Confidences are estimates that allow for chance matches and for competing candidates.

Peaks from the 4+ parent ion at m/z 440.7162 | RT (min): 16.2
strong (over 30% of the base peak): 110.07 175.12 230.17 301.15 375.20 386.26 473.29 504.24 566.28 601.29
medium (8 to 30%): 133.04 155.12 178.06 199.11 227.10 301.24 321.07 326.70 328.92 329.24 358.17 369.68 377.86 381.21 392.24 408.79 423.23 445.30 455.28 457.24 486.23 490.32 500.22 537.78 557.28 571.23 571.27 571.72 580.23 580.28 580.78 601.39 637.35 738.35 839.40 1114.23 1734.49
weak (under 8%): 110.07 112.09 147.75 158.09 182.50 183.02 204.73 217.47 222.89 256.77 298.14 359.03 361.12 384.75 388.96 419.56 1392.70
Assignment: VGSK(tmt)C(cam)C(cam)THPEAER
Confidence: almost certain
Runners-up: none in contention
Cleavages seen: 9 of 12
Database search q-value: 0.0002
Organism: Felis catus
Precursor neutral mass: 1758.836 Da
Stretches of unproven order: V1-K4
Peak assignments: immonium H (110.07), immonium R-NH3 (112.09), immonium C(cam) (133.04), y1-NH3 (158.09), y1 (175.12), internal PE-CO (199.11), internal PE (227.10), tag ion (230.17), internal PEA (298.14), y5^2 (301.15), internal C(cam)C(cam) (321.07), y3-NH3 (358.17), y6^2 (369.68), y3 (375.20), b5^2 (381.21), internal SK(tmt) (445.30), b11^3 (486.23), y8^2 (500.22), y4 (504.24), y9-H2O^2 (571.23), b8-H2O^2 (571.27), y9-NH3^2 (571.72), y9^2 (580.23), b8^2 (580.28), b8^2 13C (580.78), y5 (601.29), b4 (601.39), y6 (738.35), y7 (839.40)

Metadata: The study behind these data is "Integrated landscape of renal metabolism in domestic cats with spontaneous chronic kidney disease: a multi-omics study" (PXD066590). The specimen is from Felis catus. Sample conditions: material: kidney cortex. Digestion enzyme: trypsin. Measured on Orbitrap Fusion Lumos.